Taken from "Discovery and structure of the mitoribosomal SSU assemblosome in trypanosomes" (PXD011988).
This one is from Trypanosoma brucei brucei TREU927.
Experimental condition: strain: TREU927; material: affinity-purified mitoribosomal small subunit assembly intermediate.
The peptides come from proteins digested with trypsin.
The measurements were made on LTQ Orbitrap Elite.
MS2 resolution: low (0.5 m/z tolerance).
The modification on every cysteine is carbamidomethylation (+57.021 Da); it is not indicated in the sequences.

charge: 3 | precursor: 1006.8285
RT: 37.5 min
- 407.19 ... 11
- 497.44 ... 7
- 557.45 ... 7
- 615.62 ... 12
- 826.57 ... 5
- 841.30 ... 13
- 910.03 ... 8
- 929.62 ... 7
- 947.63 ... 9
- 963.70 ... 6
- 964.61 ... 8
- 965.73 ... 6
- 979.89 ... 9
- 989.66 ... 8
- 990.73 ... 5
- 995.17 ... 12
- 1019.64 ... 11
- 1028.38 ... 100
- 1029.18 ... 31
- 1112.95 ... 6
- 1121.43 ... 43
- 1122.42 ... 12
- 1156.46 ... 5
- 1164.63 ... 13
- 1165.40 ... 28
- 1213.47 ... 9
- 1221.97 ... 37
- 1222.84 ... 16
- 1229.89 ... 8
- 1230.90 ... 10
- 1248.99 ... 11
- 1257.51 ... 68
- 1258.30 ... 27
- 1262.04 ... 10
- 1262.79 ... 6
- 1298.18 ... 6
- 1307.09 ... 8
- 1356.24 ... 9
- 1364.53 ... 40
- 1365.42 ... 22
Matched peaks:
497.44,y(4)
1229.89,y(11)
841.30,y(14)++ +WQH
979.89,y(16)++ +NY
1028.38,y(17)++ +P
1121.43,y(18)++ +W
1164.63,y(19)++ +S
1221.97,y(20)++ +N
1257.51,y(21)++ +A
1307.09,y(22)++ +V
1364.53,y(23)++ +D
910.03,y(23)+++
407.19,b(3) +YQD
964.61,b(8)
1262.04,b(21)++
929.62,y(8)-NH3
615.62,y(15)+++ or y(11)++
965.73,b(8) M+1
Leading candidate: YQDVANSWPNYWQHPSVNHVVPKPR 90%
Molecular formula: C139H196N40O37
Error: -1.6 ppm
Intensity explained: 61%
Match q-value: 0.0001
Source protein: Uncharacterized protein (Tb03.27F10.650, Q57WW5)
Location: 140-164
Precursor neutral mass: 3017.464 Da
Order taken from the database: Y1-Q2, N10-Y11, W12-H14, P15-V21, P22-R25